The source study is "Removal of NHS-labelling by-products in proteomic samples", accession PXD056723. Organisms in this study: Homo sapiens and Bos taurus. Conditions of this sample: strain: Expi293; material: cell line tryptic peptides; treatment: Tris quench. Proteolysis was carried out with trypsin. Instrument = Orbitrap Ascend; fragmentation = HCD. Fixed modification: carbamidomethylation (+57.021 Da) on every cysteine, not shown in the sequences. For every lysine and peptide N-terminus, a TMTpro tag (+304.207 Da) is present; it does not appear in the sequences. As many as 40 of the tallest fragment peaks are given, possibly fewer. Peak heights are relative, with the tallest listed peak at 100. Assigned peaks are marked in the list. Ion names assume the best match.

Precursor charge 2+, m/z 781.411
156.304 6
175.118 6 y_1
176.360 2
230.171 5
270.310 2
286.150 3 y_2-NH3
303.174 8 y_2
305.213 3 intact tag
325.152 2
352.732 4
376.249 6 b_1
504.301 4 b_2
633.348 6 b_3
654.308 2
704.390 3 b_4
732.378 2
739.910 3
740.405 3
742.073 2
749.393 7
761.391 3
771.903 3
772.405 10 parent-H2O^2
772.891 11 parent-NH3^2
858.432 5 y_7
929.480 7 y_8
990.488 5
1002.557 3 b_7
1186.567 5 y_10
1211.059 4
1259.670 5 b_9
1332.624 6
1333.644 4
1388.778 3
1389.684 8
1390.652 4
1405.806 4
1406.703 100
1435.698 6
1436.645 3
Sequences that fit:
1. AQEAGLQQEQR 99%
PTMs: only the fixed ones | Explained intensity: 30% | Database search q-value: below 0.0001 | Protein's organism: Homo sapiens